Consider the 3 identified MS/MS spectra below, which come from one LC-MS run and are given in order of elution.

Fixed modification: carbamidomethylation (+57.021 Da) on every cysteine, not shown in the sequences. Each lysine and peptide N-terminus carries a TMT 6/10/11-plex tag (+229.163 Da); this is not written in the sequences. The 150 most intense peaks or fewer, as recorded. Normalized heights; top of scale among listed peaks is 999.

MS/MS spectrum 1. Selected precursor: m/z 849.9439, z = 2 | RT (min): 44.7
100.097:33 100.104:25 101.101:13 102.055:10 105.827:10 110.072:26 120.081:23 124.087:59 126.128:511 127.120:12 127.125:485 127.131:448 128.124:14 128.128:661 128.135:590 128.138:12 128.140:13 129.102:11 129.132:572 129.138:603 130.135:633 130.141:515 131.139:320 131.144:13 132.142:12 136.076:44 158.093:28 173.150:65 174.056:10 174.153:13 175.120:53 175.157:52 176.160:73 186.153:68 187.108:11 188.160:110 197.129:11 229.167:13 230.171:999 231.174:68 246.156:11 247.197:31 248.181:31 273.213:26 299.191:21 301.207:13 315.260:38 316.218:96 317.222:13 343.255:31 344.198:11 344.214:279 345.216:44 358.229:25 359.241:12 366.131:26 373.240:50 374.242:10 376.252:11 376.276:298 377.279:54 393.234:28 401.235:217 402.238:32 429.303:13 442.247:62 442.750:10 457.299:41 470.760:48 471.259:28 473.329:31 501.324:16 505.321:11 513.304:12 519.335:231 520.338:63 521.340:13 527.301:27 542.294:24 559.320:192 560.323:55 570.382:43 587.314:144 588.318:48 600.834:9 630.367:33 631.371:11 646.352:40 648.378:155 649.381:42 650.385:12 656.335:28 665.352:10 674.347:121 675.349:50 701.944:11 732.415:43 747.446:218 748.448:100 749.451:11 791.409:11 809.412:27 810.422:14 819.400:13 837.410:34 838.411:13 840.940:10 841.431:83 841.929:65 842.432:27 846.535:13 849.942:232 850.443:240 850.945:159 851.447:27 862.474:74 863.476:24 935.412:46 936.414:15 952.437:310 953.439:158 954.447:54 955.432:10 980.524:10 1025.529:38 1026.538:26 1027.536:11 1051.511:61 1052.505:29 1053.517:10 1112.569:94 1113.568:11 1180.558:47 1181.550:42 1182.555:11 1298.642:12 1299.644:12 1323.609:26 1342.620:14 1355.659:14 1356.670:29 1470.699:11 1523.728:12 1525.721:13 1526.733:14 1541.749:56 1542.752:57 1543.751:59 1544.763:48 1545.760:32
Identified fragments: y1+ = 376.28, y2+ = 519.34, y3+ = 648.38, y4+ = 747.45, y5+ = 862.47, y6+ = 1025.53, y7+ = 1112.57, y8+ = 1298.64, y9+ = 1355.66, b1+ = 344.21, b2+ = 401.24, b3+ = 587.31, b4+ = 674.35, b5+ = 837.41, b6+ = 952.44, b7+ = 1051.51, b8+ = 1180.56, b9+ = 1323.61, y2-H2O+ = 501.32, y3-H2O+ = 630.37, b4-H2O+ = 656.34, b5-H2O+ = 819.40, b6-NH3+ = 935.41, a1+ = 316.22, a2+ = 373.24, a3+ = 559.32, a4+ = 646.35, a5+ = 809.41, precursor-H2O++ = 840.94, precursor-NH3++ = 841.43, precursor++ = 849.94, int. SYD = 366.13, imm(E) = 102.06, imm(Y) = 136.08, cleaved tag = 230.17, tag reporter = 126.13, tag reporter = 127.12, tag reporter = 127.13, tag reporter = 127.13, tag reporter = 128.12, tag reporter = 128.13, tag reporter = 128.14, tag reporter = 128.14, tag reporter = 128.14, tag reporter = 129.13, tag reporter = 129.14, tag reporter = 130.14, tag reporter = 130.14, tag reporter = 131.14, tag reporter = 131.14, tag reporter M+1 = 132.14, cleaved tag M+1 = 231.17, a1+ M+1 = 317.22, b1+ M+1 = 345.22, a2+ M+1 = 374.24, y1+ M+1 = 377.28, b2+ M+1 = 402.24, y2+ M+1 = 520.34, y2+ M+2 = 521.34, a3+ M+1 = 560.32, b3+ M+1 = 588.32, y3-H2O+ M+1 = 631.37, y3+ M+1 = 649.38, y3+ M+2 = 650.39, b4+ M+1 = 675.35, y4+ M+1 = 748.45, y4+ M+2 = 749.45, a5+ M+1 = 810.42, b5+ M+1 = 838.41, precursor-NH3++ M+1 = 841.93, precursor-NH3++ M+2 = 842.43, precursor++ M+1 = 850.44, precursor++ M+2 = 850.95, precursor++ M+3 = 851.45, y5+ M+1 = 863.48, b6-NH3+ M+1 = 936.41, b6+ M+1 = 953.44, b6+ M+2 = 954.45, y6+ M+1 = 1026.54, y6+ M+2 = 1027.54, b7+ M+1 = 1052.51, b7+ M+2 = 1053.52, y7+ M+1 = 1113.57, y8+ M+1 = 1299.64
Proposed peptides: {"NGWSYDVEE(+14.02)K": "good, 90%"}

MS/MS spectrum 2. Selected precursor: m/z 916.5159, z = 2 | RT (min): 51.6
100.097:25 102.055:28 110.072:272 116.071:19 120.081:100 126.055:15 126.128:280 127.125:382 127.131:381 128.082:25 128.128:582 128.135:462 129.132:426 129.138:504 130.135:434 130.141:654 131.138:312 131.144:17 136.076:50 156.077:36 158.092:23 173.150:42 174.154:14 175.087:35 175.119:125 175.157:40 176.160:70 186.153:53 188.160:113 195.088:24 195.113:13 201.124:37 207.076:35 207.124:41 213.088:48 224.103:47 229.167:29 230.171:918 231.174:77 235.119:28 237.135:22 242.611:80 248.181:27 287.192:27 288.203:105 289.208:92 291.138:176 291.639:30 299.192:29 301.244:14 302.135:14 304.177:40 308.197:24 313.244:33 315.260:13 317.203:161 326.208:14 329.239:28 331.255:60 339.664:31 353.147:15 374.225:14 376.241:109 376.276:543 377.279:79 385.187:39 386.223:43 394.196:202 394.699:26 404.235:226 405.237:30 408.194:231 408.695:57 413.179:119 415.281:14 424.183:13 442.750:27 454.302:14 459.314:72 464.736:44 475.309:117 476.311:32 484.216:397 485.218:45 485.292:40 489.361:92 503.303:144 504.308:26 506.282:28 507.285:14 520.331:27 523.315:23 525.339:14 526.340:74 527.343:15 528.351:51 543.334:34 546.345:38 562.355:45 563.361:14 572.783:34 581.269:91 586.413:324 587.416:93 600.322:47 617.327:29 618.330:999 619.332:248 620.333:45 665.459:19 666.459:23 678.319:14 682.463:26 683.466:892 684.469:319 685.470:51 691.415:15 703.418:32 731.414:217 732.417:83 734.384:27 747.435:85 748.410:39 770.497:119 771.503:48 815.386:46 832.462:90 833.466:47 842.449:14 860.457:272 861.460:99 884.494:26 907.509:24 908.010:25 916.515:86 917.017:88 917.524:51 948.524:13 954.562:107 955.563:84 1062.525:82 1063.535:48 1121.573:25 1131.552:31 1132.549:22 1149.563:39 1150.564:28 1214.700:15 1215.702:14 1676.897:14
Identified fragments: y1+ = 376.28, y2+ = 489.36, y3+ = 586.41, y4+ = 683.47, y5+ = 770.50, y8+ = 1214.70, b1+ = 317.20, b2+ = 404.24, b3+ = 503.30, b4+ = 618.33, b5+ = 731.41, b6+ = 860.46, b7+ = 1062.53, b8+ = 1149.56, y4-H2O+ = 665.46, y6-H2O+ = 954.56, b2-H2O+ = 386.22, b3-H2O+ = 485.29, b4-H2O+ = 600.32, b6-H2O+ = 842.45, b8-H2O+ = 1131.55, a2+ = 376.24, a3+ = 475.31, a5+ = 703.42, a6+ = 832.46, a8+ = 1121.57, precursor-H2O++ = 907.51, precursor++ = 916.52, int. PP = 195.11, int. SVD = 302.14, int. PPL = 308.20, imm(E) = 102.06, cleaved tag = 230.17, tag reporter = 126.13, tag reporter = 127.13, tag reporter = 127.13, tag reporter = 128.13, tag reporter = 128.14, tag reporter = 129.13, tag reporter = 129.14, tag reporter = 130.14, tag reporter = 130.14, tag reporter = 131.14, tag reporter = 131.14, cleaved tag M+1 = 231.17, y1+ M+1 = 377.28, b2+ M+1 = 405.24, a3+ M+1 = 476.31, b3+ M+1 = 504.31, y3+ M+1 = 587.42, b4+ M+1 = 619.33, b4+ M+2 = 620.33, y4+ M+1 = 684.47, y4+ M+2 = 685.47, b5+ M+1 = 732.42, y5+ M+1 = 771.50, a6+ M+1 = 833.47, b6+ M+1 = 861.46, precursor-H2O++ M+1 = 908.01, precursor++ M+1 = 917.02, precursor++ M+2 = 917.52, y6-H2O+ M+1 = 955.56, b7+ M+1 = 1063.54, b8-H2O+ M+1 = 1132.55, b8+ M+1 = 1150.56, y8+ M+1 = 1215.70
Proposed peptides: {"SSVDLEW(+15.99)SPPLK": "good, 90%"}

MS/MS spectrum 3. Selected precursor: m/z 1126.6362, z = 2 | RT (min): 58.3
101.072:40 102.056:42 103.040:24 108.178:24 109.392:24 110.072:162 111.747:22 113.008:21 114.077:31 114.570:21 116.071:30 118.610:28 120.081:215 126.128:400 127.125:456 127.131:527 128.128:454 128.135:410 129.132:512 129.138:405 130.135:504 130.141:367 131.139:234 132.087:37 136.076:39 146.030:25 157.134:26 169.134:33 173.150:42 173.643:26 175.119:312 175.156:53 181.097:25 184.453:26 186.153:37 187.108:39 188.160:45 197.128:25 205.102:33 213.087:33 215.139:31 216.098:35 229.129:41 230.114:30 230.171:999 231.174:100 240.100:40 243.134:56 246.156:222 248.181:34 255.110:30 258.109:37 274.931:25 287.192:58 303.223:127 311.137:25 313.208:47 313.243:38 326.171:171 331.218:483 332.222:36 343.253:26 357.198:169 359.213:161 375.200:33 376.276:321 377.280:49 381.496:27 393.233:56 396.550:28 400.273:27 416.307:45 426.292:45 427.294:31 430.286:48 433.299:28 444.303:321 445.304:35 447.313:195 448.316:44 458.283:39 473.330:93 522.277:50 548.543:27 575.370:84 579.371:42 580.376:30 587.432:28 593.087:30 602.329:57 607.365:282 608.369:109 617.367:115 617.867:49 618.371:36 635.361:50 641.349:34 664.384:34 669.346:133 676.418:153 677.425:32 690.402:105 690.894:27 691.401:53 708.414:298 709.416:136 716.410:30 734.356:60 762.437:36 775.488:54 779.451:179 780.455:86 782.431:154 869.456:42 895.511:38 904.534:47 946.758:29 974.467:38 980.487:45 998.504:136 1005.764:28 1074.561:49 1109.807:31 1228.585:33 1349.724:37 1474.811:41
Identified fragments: y1+ = 376.28, y2+ = 447.31, y3+ = 575.37, y4+ = 676.42, y5+ = 775.49, y6+ = 904.53, b1+ = 331.22, b2+ = 444.30, b3+ = 607.37, b4+ = 708.41, b5+ = 779.45, y2-NH3+ = 430.29, b2-H2O+ = 426.29, b4-H2O+ = 690.40, a1+ = 303.22, a2+ = 416.31, a3+ = 579.37, int. PLD = 326.17, imm(Q) = 101.07, imm(Y) = 136.08, cleaved tag = 230.17, tag reporter = 126.13, tag reporter = 127.13, tag reporter = 127.13, tag reporter = 128.13, tag reporter = 128.14, tag reporter = 129.13, tag reporter = 129.14, tag reporter = 130.14, tag reporter = 130.14, tag reporter = 131.14, cleaved tag M+1 = 231.17, b1+ M+1 = 332.22, y1+ M+1 = 377.28, b2+ M+1 = 445.30, y2+ M+1 = 448.32, a3+ M+1 = 580.38, b3+ M+1 = 608.37, y4+ M+1 = 677.43, b4-H2O+ M+1 = 691.40, b4+ M+1 = 709.42, b5+ M+1 = 780.46
Proposed peptides: {"TIYTAPLDMIQ(+0.98)VTQAK": "good, 90%"}

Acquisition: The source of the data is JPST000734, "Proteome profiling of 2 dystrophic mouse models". The sample originates from Mus musculus. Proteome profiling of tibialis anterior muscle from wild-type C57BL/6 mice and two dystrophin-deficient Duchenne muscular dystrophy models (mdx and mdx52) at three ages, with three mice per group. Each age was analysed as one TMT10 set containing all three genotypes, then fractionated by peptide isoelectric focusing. Conditions of this sample: strain: C57BL/6 background; material: tibialis anterior muscle; health: mixed: healthy and Duchenne muscular dystrophy models; time: 16 weeks of age; multiplexed genotypes: wild type, mdx, mdx52 (3 mice each); fraction: IEF fraction 44. Digest: trypsin. Spectra from Q Exactive, fragmentation method HCD.